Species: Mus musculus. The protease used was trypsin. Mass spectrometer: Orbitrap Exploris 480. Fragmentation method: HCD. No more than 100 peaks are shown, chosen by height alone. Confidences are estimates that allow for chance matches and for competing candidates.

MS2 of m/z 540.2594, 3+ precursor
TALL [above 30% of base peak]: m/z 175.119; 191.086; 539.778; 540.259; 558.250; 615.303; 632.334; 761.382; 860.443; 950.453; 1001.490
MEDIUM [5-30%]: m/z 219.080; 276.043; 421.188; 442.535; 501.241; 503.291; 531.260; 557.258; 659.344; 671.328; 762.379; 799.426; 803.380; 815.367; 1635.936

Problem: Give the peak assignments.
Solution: 175.12 y1 | 421.19 y3 | 501.24 y8++ | 531.26 b9++ | 540.26 p+++ | 557.26 y9-NH3++ | 558.25 y4 | 615.30 y10++ | 671.33 y5 | 799.43 y6 | 1001.49 y8

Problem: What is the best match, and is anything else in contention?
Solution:
1) FNQVESDKLHMDR (confidence 99%)

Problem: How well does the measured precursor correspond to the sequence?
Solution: m/z calculated: 540.2596. Resulting error: -0.4 ppm.

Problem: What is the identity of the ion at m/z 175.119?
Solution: The peak at m/z 175.119 is y1: the last residue (R), charge 1+.

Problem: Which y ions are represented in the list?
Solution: y1, y3, y4, y5, y6, y8 and y10.